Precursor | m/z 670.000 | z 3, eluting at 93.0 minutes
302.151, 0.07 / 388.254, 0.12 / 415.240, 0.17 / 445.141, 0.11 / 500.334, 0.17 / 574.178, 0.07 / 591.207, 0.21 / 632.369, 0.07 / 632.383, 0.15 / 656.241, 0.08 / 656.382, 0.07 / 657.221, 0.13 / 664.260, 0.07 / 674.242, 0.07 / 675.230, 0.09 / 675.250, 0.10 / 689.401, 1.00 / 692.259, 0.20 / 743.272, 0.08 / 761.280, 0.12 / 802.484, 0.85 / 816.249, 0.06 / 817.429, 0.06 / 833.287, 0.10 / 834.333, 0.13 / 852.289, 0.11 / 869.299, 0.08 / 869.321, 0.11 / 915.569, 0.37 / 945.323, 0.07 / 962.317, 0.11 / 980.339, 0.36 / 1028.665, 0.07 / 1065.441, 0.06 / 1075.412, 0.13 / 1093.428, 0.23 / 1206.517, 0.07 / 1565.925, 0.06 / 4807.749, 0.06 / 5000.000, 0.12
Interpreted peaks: LGM internal = 302.151; y3+ = 388.254; ILGM internal = 415.240; b4-NH3+ = 445.141; b5-NH3+ = 574.178; b5+ = 591.207; y5+ = 632.383; a6+ = 664.260; b6-H2O+ = 674.242; b6-NH3+ = 675.230; y6+ = 689.401; b6+ = 692.259; y7+ = 802.484; b7+ = 852.289; y8+ = 915.569; b8-H2O+ = 962.317; b8+ = 980.339; y9+ = 1028.665; b9-H2O+ = 1075.412; b9+ = 1093.428; b10+ = 1206.517
Ranked matches:
#1 QMSDETC(+57.02)QLILGMILQK (prob. 0.99)
Modifications: carbamidomethylation on C7
Chemical formula: C84H146N22O28S3
Calculated mass: 2006.9839 Da
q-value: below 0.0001
Precursor neutral mass: 2006.978 Da

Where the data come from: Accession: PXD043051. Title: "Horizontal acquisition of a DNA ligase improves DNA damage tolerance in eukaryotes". The origin of the sample is Adineta vaga. Sample conditions: material: whole animal soluble protein extract. Peptides were generated by digestion with trypsin. Data acquired on timsTOF Pro.